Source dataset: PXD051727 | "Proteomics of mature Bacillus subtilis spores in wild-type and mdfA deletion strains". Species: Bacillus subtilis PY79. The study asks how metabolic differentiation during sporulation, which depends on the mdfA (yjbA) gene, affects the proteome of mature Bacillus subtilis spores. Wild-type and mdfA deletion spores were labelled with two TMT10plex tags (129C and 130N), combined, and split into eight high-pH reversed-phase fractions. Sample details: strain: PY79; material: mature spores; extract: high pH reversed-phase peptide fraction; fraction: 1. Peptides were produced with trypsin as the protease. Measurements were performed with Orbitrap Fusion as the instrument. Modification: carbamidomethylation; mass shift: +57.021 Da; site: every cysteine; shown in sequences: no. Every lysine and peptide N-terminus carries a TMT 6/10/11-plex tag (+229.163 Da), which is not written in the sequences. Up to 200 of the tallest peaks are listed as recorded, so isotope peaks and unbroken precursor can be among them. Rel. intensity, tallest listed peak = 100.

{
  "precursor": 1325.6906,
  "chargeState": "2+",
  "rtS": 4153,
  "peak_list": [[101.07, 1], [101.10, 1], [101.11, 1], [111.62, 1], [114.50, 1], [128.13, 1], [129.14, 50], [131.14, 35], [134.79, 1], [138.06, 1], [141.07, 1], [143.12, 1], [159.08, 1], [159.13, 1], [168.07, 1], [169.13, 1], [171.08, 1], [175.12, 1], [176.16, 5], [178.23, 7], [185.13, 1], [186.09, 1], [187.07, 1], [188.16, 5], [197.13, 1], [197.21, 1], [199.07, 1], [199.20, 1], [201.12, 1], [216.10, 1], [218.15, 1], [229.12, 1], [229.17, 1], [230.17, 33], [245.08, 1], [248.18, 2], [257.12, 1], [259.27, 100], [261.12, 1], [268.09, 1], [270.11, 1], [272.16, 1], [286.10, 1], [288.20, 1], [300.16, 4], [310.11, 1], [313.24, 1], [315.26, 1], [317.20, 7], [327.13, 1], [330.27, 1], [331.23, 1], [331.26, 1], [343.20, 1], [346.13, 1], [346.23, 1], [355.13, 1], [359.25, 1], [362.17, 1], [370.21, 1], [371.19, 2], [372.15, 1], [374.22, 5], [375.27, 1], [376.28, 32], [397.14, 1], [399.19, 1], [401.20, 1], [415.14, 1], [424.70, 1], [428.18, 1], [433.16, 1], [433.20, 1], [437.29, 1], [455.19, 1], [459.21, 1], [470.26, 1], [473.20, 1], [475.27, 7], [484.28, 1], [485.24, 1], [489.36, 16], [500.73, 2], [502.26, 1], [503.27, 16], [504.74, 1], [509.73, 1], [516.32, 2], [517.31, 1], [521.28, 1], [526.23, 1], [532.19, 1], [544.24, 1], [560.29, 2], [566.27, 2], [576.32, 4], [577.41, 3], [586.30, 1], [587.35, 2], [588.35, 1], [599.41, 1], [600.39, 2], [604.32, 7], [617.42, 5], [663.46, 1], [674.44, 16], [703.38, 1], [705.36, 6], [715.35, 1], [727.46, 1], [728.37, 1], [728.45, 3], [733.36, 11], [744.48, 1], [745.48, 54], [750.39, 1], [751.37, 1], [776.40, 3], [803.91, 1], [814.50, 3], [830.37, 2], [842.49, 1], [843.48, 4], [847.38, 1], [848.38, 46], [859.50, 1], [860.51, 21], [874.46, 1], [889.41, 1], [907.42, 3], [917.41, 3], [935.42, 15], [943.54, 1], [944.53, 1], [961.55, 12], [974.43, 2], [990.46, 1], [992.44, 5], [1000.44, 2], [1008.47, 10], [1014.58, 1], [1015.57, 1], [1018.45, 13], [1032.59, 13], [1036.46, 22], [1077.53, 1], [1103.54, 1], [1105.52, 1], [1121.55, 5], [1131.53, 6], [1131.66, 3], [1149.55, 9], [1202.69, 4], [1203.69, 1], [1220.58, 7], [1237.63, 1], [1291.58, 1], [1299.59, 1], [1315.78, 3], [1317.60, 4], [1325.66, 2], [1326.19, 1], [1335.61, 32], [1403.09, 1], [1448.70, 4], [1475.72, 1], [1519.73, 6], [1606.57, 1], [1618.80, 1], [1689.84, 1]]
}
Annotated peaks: y1 376.28; y2 489.36; y3 617.42; y4 674.44; y5 745.48; y6 860.51; y7 961.55; y8 1032.59; y9 1131.66; y10 1202.69; y11 1315.78; b1 317.20; b2 374.22; b3 503.27; b4 604.32; b5 733.36; b6 848.38; b7 935.42; b8 1036.46; b9 1149.55; b10 1220.58; b11 1335.61; b12 1448.70; b13 1519.73; b14 1618.80; b15 1689.84; y1-NH3 359.25; y3-H2O 599.41; y3-NH3 600.39; y5-NH3 728.45; y6-NH3 843.48; y7-H2O 943.54; y7-NH3 944.53; y8-H2O 1014.58; y8-NH3 1015.57; b5-H2O 715.35; b6-H2O 830.37; b7-H2O 917.41; b8-H2O 1018.45; b9-H2O 1131.53; b11-H2O 1317.60; a2 346.23; a3 475.27; a4 576.32; a5 705.36; a7 907.42; a8 1008.47; a9 1121.55; internal GE-CO 159.08; internal IA 185.13; internal GQ 186.09; internal GE 187.07; internal DI-CO 201.12; internal DI 229.12; internal ED 245.08; internal AGQ 257.12; internal VAT 272.16; internal IAD 300.16; internal AVAT 343.20; internal TED 346.13; internal AGQI 370.21; internal ADIA 371.19; internal N[Deamidated]AGQ 372.15; internal TIAD 401.20; internal TEDS 433.16; imm(Q) 101.07; whole tag 230.17; tag reporter 128.13; tag reporter 129.14; tag reporter 131.14
First choice: SGETEDSTIADIAVATN[Deamidated]AGQIK
Certainty: very high, 99%
PTMs: deamidation on N17 | Formula: C106[13C]8H190N26[15N]2O43 | Theoretical neutral mass: 2649.3751 Da | Mass error: -3.2 ppm | Intensity explained: 74% | Bond coverage: 21 of 21 | Source protein: Enolase (eno, P37869) | Precursor neutral mass: 2649.367 Da | Order not shown by the fragments: none